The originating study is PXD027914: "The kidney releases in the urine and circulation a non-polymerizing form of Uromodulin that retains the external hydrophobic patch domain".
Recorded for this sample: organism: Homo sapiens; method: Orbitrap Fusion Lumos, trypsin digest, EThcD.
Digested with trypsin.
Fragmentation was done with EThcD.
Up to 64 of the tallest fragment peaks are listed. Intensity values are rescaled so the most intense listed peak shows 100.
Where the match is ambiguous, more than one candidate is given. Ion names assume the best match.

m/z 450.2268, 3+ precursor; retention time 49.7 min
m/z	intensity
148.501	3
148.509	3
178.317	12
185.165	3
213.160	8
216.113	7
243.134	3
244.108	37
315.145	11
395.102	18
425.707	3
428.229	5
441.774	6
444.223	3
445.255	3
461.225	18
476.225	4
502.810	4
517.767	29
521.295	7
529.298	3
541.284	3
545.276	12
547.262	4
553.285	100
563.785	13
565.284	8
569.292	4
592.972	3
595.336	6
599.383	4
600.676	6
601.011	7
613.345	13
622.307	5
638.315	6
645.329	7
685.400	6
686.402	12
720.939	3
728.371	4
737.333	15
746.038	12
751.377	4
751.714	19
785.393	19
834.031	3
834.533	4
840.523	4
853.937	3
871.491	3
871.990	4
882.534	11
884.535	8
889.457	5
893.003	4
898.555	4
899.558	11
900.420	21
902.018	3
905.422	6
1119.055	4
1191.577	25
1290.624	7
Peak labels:
* 425.707 = y(7)^2+
* 461.225 = y(8)^2+
* 517.767 = y(9)^2+
* 553.285 = y(10)^2+
* 565.284 = z(4)
* 622.307 = z(5)
* 737.333 = z(6)
* 905.422 = z(8)
* 545.276 = z(10)^2+
* 244.108 = b(2)
* 315.145 = b(3)
* 428.229 = b(4)
* 445.255 = c(4)
* 613.345 = c(6)
* 728.371 = c(7)
* 785.393 = c(8)
* 900.420 = c(9)
* 1191.577 = c(11)
* 216.113 = a(2)
* 444.223 = p-H2O^3+
Sequences that fit:
  GWAIAPDGDKYR [99%]
PTMs: none; Molecular formula: C61H89N17O18; Calculated mass: 1347.6571 Da; Precursor error: +1.1 ppm; Explained intensity: 56%; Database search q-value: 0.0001